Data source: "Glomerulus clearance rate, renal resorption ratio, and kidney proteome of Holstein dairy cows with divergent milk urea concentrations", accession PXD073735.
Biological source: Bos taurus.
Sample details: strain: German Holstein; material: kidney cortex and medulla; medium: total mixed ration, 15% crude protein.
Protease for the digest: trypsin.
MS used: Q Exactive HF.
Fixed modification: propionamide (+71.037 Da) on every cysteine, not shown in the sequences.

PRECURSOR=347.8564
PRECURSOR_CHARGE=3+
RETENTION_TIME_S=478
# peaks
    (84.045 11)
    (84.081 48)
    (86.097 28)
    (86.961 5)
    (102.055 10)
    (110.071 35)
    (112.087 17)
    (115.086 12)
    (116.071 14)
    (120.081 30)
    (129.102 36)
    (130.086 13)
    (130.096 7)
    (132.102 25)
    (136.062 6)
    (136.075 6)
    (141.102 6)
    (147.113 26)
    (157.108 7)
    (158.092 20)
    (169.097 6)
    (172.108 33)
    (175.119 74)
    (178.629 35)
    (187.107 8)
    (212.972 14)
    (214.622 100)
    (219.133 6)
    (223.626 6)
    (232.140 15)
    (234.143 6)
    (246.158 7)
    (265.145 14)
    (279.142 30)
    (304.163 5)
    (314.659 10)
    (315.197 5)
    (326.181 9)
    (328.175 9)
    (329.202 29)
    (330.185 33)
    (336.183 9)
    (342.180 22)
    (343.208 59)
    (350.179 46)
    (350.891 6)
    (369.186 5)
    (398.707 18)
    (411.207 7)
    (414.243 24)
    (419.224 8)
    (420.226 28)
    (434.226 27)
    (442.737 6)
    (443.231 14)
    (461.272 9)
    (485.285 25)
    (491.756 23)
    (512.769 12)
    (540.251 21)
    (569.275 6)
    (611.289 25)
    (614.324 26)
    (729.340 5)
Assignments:
* 175.119 = y1 +R
* 246.158 = y2 +A
* 343.208 = y3 +P
* 172.108 = y3²⁺
* 414.243 = y4 +A
* 485.285 = y5 +A
* 614.324 = y6 +E
* 729.340 = y7 +D
* 443.231 = y8²⁺ +R
* 157.108 = b2²⁺ +RR
* 214.622 = b3²⁺ +D
* 279.142 = b4²⁺ +E
* 314.659 = b5²⁺ +A
* 350.179 = b6²⁺ +A
* 398.707 = b7²⁺ +P
* 434.226 = b8²⁺ +A
* 158.092 = y1-NH3
* 326.181 = y3-NH3
* 411.207 = b3-NH3
* 540.251 = b4-NH3
* 611.289 = b5-NH3
* 342.180 = p-NH3³⁺
* 141.102 = internal AP-CO
* 169.097 = internal AP
* 84.045 = E-H2O immonium
* 102.055 = E immonium
* 112.087 = R-NH3 immonium
Best candidate: RRDEAAPAR
ID confidence: 99%
Lower-ranked matches: n/a
Mods: none
Error: -0.2 ppm
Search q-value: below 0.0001
Protein match: Protein amnionless (AMN, F1MQD9)
Species: Bos taurus
Stretches of unproven order: none